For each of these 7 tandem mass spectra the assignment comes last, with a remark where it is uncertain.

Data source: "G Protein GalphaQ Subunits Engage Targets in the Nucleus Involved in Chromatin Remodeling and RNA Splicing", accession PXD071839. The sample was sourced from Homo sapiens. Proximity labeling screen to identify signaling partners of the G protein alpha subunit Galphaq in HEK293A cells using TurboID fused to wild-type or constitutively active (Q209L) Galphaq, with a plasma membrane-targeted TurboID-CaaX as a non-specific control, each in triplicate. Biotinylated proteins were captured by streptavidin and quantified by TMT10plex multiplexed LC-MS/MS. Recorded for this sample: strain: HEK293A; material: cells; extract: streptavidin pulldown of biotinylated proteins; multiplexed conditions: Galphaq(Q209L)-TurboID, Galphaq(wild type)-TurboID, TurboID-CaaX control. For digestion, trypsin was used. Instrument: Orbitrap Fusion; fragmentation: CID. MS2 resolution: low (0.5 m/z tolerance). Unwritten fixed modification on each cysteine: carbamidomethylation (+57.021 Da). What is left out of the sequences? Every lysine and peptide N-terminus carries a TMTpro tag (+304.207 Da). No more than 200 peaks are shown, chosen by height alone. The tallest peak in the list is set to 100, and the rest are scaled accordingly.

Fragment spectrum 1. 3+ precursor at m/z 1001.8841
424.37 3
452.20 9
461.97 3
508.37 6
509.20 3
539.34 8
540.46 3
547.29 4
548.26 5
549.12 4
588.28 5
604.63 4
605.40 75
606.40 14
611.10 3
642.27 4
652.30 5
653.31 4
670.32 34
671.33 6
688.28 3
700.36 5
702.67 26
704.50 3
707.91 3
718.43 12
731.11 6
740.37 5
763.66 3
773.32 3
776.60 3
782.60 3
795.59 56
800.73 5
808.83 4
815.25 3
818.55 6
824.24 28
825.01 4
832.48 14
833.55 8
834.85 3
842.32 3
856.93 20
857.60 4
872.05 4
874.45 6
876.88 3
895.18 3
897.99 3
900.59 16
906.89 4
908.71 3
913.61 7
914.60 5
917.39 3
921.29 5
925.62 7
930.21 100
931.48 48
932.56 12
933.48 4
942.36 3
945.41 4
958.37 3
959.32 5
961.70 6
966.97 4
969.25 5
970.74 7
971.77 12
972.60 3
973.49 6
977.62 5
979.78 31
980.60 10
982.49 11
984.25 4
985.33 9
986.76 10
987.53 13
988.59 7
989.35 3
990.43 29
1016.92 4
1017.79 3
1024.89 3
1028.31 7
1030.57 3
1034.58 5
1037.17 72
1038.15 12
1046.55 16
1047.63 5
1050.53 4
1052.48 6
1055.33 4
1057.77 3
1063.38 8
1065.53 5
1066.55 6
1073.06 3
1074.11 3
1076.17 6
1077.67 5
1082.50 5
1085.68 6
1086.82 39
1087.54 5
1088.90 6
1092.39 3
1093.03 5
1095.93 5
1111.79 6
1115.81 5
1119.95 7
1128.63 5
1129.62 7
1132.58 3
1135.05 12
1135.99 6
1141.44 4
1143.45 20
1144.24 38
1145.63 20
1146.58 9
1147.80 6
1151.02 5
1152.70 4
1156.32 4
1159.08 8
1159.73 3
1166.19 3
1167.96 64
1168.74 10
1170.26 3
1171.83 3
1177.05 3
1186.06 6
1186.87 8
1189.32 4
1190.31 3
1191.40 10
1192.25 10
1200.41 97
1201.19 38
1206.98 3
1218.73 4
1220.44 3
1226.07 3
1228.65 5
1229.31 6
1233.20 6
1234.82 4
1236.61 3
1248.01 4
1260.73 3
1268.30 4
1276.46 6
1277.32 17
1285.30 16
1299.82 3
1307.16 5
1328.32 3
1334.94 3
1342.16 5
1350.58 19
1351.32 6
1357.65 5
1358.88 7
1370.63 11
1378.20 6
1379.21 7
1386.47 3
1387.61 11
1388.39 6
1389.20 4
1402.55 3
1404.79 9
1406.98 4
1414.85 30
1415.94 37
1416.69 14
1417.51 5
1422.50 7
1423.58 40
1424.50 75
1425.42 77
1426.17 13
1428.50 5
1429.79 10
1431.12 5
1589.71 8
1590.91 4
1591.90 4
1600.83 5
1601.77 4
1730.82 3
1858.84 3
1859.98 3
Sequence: not identified

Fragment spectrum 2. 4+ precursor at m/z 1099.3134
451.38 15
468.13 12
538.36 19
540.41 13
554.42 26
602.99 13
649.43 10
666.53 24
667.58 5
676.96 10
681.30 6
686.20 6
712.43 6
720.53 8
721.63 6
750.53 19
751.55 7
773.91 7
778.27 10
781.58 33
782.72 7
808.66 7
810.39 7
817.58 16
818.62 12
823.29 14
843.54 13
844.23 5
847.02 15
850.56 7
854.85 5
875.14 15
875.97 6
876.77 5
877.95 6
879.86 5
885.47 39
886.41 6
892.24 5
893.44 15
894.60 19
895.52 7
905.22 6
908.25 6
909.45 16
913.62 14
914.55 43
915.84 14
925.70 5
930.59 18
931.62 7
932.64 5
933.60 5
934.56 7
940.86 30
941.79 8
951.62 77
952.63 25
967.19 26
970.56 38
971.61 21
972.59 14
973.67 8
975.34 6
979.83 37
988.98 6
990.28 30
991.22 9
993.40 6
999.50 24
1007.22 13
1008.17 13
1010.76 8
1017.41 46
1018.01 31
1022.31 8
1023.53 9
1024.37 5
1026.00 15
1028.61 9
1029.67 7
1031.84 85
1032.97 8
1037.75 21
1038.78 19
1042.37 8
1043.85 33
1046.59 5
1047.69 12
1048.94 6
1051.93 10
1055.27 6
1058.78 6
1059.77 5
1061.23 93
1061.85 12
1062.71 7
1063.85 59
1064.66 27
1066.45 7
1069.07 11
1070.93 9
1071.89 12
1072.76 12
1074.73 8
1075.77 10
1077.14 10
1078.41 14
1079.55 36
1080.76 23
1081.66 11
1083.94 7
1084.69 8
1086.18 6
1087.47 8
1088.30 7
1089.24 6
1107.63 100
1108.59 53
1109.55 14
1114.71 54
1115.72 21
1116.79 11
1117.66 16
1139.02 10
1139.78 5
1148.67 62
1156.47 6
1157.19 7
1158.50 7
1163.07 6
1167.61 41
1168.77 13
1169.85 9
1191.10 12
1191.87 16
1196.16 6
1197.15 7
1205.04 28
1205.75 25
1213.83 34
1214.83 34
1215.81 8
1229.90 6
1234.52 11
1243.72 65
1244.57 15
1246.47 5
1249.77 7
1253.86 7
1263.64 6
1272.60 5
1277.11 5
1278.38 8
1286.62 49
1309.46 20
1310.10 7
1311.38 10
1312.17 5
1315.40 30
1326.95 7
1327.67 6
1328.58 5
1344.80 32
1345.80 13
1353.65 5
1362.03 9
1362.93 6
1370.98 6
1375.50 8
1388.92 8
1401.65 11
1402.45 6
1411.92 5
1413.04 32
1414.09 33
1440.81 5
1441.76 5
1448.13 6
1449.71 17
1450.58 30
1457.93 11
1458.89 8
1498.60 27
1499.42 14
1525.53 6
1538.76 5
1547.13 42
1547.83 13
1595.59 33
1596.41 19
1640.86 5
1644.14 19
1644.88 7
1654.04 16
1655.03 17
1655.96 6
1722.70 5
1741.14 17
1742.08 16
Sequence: YGPQYGHPPPPPPPPEYGPHADSPVLMVYGLDQSK as its M+1 isotope
ID confidence: likely
Alternatives: none in contention
Ions assigned: 451.38 y1, 538.36 y2, 666.53 y3, 781.58 y4, 894.60 y5, 951.62 y6, 1114.71 y7, 1213.83 y8, 1344.80 y9, 1457.93 y10, 1654.04 y12, 1191.10 y19²⁺, 1498.60 y25²⁺, 1547.13 y26²⁺, 1031.84 y26³⁺, 1595.59 y27²⁺, 1644.14 y28²⁺, 750.53 b4, 913.62 b5, 970.56 b6, 1107.63 b7, 554.42 b7²⁺, 602.99 b8²⁺, 1007.22 b16²⁺, 914.55 b23³⁺, 979.83 b25³⁺, 1017.41 b26³⁺, 1061.23 b27³⁺, 1148.67 b29³⁺, 1167.61 b30³⁺, 1243.72 b32³⁺, 1315.40 b34³⁺, 649.43 y3-NH3, 1741.14 y30²⁺ or y13, 667.58 y3 13C, 751.55 b4 13C, 782.72 y4 13C, 952.63 y6 13C, 971.61 b6 13C, 1108.59 b7 13C, 1115.72 y7 13C, 1345.80 y9 13C, 1458.89 y10 13C, 1655.03 y12 13C

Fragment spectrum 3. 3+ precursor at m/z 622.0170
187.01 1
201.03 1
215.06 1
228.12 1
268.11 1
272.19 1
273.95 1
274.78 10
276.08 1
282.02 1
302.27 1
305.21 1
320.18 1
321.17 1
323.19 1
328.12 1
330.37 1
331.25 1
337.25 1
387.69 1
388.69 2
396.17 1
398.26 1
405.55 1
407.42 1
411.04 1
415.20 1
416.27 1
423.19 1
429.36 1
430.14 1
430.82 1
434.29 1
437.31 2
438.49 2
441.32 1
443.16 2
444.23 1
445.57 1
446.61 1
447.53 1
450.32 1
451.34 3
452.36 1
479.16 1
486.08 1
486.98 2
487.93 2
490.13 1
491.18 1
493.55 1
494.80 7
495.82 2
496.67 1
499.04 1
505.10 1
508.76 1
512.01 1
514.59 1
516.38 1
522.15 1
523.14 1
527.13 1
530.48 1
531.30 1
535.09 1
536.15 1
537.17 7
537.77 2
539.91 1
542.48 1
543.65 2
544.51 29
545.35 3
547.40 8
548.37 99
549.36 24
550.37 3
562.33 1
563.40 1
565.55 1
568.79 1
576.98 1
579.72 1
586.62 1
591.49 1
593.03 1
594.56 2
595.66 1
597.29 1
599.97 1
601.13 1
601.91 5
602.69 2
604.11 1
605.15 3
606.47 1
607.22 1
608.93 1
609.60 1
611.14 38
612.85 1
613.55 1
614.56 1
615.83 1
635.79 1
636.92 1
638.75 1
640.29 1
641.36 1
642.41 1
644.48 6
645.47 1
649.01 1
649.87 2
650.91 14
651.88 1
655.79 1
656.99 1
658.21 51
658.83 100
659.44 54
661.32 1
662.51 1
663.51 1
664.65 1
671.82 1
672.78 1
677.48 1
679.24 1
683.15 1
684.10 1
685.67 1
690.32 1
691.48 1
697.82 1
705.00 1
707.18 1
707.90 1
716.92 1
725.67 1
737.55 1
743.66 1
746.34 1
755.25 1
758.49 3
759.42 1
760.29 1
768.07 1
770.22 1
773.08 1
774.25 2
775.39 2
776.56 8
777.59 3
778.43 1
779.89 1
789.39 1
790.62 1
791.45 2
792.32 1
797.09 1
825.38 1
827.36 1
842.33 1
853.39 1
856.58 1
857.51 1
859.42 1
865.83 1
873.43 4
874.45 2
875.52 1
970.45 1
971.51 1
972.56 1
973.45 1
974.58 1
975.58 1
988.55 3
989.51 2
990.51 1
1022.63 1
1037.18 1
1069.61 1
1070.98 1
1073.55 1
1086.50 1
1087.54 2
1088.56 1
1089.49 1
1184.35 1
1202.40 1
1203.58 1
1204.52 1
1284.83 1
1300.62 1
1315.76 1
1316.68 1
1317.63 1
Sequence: no peptide assigned

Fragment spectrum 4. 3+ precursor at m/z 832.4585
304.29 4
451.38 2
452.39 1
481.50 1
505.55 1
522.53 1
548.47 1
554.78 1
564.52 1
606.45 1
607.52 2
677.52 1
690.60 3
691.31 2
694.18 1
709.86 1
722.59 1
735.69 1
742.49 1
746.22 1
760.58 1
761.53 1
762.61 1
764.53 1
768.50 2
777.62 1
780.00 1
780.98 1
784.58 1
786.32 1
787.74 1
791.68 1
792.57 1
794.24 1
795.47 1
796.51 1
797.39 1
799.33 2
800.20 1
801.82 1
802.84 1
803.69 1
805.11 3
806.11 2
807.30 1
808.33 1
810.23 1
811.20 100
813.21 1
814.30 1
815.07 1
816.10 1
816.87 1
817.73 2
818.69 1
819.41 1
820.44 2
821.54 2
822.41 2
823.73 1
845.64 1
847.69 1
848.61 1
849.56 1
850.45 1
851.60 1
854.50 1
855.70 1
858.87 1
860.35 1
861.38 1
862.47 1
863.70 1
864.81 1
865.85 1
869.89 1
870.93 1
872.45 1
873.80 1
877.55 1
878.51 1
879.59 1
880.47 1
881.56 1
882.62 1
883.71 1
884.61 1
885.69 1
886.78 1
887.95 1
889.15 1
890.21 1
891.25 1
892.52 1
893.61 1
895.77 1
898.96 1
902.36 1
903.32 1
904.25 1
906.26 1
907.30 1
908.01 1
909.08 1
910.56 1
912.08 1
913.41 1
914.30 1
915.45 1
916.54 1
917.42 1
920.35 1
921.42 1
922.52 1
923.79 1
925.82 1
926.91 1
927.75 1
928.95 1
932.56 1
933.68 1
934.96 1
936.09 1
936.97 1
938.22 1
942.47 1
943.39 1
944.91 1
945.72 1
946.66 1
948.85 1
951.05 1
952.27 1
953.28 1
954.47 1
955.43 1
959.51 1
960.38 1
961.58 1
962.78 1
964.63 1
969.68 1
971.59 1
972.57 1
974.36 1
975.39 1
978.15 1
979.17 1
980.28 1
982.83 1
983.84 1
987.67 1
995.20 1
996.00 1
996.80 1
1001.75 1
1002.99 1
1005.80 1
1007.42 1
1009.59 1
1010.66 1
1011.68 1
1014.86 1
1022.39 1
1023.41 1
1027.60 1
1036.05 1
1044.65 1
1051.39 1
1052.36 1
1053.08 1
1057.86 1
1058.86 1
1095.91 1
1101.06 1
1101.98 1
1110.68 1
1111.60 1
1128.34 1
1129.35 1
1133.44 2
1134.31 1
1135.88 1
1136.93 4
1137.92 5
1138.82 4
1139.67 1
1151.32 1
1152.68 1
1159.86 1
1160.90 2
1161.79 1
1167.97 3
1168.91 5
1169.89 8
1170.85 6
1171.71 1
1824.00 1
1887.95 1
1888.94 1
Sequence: STIGGQIM(ox)YLTGMVDKR as its M+1 isotope
ID confidence: likely
Alternatives: none in contention
Ions assigned: 304.29 y2²⁺, 820.44 a6

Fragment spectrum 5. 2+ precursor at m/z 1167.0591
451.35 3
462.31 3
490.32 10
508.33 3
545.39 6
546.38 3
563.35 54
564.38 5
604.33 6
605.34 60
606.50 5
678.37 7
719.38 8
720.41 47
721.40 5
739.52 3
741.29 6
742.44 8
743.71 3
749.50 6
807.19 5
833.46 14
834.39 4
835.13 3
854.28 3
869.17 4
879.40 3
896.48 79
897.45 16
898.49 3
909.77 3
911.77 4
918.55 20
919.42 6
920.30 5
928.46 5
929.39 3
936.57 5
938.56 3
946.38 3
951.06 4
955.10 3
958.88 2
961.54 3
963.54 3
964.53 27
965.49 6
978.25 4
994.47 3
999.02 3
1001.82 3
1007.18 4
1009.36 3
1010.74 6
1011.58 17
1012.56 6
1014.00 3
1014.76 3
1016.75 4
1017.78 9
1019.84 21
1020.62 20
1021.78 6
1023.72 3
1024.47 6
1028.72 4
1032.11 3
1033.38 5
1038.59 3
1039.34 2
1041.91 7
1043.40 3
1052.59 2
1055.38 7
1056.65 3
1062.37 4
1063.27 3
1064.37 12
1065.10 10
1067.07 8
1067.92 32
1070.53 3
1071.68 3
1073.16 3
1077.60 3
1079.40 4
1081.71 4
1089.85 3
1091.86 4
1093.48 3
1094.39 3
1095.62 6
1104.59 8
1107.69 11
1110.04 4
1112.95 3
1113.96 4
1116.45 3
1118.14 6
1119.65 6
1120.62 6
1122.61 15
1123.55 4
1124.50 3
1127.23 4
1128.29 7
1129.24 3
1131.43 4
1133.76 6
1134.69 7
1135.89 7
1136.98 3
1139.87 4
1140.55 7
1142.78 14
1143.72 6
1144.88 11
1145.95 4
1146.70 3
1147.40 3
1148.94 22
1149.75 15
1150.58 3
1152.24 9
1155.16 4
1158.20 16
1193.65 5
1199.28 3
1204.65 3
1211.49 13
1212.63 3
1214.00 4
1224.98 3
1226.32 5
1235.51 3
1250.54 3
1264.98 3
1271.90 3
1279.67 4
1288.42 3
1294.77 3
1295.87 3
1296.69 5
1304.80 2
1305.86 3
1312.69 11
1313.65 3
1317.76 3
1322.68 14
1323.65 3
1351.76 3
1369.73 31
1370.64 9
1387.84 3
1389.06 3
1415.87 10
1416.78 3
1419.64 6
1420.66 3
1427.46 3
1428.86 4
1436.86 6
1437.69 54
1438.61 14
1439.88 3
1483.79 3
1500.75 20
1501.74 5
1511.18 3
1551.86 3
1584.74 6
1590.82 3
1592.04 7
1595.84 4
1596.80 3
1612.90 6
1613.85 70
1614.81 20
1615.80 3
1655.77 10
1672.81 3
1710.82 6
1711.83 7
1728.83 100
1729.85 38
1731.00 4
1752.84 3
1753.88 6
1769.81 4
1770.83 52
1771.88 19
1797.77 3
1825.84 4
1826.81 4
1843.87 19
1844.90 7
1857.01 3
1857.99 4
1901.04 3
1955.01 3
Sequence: GQN(deam)DLMGTAEDFADQFLR
ID confidence: near certain
Alternatives: none in contention
Mass error: +3.0 ppm
Ions assigned: 563.35 y4, 678.37 y5, 749.50 y6, 896.48 y7, 1011.58 y8, 1140.55 y9, 1211.49 y10, 1312.69 y11, 1369.73 y12, 1500.75 y13, 1613.85 y14, 1728.83 y15, 1843.87 y16, 490.32 b2, 605.34 b3, 720.41 b4, 833.46 b5, 964.53 b6, 1122.61 b8, 1322.68 b10, 1437.69 b11, 1584.74 b12, 1655.77 b13, 1770.83 b14, 545.39 y4-H2O, 994.47 y8-NH3, 1595.84 y14-H2O, 1710.82 y15-H2O, 1711.83 y15-NH3, 1825.84 y16-H2O, 1104.59 b8-H2O, 1752.84 b14-H2O, 462.31 a2, 936.57 a6, 1158.20 parent-H2O²⁺, 564.38 y4 13C, 721.40 b4 13C, 834.39 b5 13C, 897.45 y7 13C, 965.49 b6 13C, 1012.56 y8 13C, 1212.63 y10 13C, 1313.65 y11 13C, 1323.65 b10 13C, 1370.64 y12 13C, 1438.61 b11 13C, 1501.74 y13 13C, 1614.81 y14 13C, 1729.85 y15 13C, 1771.88 b14 13C, 1844.90 y16 13C

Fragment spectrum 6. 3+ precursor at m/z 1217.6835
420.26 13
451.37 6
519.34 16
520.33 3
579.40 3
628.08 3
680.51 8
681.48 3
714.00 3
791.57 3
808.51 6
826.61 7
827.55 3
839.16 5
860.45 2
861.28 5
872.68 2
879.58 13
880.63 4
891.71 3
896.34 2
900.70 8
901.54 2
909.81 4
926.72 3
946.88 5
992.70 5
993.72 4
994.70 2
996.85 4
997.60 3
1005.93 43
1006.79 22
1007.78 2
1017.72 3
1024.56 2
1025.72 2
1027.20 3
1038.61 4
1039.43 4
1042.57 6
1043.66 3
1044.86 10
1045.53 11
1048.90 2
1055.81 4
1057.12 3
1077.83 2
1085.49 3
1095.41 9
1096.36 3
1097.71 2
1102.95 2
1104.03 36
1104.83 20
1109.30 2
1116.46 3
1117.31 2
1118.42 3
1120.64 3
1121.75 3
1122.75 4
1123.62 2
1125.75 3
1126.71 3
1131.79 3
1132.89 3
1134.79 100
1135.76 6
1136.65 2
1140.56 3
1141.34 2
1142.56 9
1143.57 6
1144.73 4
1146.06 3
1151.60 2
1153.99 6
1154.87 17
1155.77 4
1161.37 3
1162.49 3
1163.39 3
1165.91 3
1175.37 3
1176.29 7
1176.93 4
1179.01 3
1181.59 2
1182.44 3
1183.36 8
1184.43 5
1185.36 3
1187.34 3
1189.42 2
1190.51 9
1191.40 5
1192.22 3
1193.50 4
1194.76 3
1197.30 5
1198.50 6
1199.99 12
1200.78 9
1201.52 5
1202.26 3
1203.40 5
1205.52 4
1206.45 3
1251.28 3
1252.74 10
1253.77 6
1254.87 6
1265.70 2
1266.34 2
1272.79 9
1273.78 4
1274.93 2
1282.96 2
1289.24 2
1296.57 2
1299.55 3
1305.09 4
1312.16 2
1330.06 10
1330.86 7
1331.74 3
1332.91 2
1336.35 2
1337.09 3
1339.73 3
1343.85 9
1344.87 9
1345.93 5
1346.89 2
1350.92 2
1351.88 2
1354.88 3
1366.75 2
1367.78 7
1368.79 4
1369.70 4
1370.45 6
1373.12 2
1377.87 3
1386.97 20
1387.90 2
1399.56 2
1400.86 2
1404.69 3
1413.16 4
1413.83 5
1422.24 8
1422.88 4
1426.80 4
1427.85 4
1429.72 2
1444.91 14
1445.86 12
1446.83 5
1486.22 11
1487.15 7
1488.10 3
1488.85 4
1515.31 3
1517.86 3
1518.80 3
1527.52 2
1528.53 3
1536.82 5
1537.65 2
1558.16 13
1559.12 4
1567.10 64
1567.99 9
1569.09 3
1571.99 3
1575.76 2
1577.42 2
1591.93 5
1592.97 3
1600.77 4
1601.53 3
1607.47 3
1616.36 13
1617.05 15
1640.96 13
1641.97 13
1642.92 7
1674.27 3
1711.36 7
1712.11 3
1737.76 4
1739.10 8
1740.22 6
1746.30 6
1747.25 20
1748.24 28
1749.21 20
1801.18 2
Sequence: unidentified

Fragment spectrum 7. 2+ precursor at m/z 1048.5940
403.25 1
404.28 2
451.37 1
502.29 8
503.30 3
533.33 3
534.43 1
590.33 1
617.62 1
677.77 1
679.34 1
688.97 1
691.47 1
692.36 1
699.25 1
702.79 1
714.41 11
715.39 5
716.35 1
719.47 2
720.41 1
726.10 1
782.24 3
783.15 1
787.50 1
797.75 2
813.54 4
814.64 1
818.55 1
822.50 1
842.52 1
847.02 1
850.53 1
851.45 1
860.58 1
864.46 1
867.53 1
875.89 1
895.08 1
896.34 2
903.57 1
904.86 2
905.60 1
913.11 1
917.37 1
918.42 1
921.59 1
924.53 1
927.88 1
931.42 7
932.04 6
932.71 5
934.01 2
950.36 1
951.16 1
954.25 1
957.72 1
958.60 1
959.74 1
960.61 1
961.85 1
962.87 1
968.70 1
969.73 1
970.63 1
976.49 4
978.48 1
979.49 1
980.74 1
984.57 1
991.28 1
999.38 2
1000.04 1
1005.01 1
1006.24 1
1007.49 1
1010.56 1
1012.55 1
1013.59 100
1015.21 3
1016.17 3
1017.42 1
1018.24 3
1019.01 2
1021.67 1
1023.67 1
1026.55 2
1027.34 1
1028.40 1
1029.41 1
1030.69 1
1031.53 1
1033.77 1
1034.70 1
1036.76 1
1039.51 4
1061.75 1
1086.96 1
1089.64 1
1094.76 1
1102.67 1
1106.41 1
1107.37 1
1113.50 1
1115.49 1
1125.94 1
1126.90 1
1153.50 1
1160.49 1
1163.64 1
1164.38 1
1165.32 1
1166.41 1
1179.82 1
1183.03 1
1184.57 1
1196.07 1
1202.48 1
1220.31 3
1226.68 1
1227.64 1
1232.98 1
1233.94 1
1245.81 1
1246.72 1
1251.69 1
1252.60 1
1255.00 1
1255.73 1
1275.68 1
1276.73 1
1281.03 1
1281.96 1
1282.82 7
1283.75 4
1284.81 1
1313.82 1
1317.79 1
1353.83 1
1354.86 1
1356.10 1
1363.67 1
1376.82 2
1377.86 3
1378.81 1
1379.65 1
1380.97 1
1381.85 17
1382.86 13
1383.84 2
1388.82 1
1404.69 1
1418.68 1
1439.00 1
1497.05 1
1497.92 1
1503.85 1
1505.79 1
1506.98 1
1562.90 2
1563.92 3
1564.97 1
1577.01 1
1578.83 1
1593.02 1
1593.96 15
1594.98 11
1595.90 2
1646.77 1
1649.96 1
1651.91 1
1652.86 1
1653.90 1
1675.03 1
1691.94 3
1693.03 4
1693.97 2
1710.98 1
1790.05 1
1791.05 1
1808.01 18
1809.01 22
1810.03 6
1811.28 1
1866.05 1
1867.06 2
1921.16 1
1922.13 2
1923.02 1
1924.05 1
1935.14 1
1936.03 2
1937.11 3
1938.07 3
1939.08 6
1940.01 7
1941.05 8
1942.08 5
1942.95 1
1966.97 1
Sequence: VEGEMKVPDVDIR as its M+1 isotope
ID confidence: near certain
Alternatives: none in contention
Ions assigned: 502.29 y4, 714.41 y6, 813.54 y7, 1376.82 y9, 1562.90 y11, 782.24 y11²⁺, 1691.94 y12, 404.28 b1, 533.33 b2, 719.47 b4, 1282.82 b6, 1381.85 b7, 1593.96 b9, 1693.03 b10, 1808.01 b11, 503.30 y4 13C, 534.43 b2 13C, 715.39 y6 13C, 720.41 b4 13C, 814.64 y7 13C, 1283.75 b6 13C, 1382.86 b7 13C, 1594.98 b9 13C, 1693.97 b10 13C, 1809.01 b11 13C